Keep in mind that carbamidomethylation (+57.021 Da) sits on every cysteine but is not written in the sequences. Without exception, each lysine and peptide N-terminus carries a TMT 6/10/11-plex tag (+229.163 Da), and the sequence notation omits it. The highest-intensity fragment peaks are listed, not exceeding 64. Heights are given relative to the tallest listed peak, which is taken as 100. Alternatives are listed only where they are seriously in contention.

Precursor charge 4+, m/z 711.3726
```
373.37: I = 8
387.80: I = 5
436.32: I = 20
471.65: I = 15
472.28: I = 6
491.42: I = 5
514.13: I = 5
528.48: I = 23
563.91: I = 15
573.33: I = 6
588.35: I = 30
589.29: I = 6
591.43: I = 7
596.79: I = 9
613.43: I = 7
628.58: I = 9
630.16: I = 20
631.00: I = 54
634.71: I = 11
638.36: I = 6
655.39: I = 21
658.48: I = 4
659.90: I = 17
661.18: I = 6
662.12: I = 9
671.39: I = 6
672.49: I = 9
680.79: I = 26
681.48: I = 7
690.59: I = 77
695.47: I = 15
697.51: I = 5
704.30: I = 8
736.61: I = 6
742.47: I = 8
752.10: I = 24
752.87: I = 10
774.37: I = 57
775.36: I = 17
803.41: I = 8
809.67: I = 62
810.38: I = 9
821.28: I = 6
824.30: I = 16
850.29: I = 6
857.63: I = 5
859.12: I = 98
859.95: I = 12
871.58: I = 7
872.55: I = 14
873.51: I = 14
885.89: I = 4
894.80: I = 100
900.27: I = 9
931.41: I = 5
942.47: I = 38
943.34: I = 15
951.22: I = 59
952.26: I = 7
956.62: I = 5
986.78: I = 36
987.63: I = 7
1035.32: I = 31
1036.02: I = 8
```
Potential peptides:
1) DQDWPALAVDLAHHLQVSEDVVR - 99%
Precursor error: +0.0 ppm | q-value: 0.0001 | Measured neutral mass: 2841.461 Da
Interpreted peaks: y16++ = 894.80; y15++ = 859.12; y19+++ = 690.59; y14++ = 809.67; y17++ = 951.22; b4 = 774.37; b6 = 942.47; y18++ = 986.78; y19++ = 1035.32; b3 = 588.35; y13++ = 752.10; y11++ = 659.90; b4 13C = 775.36; b20+++ = 824.30; y12++ = 695.47; b6 13C = 943.34; y17+++ = 634.71; y16+++ = 596.79; b14++ = 900.27; y3 = 373.37; y6 = 704.30; y7 = 803.41; b5 = 871.58; b3 13C = 589.29; b15++ = 956.62; y8 = 931.41

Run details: This sample is of Homo sapiens origin. Conditions of this sample: fraction: 5. Digest: trypsin. Setup: Orbitrap Fusion Lumos, CID. The fragment scans are low resolution (about ±0.5 m/z).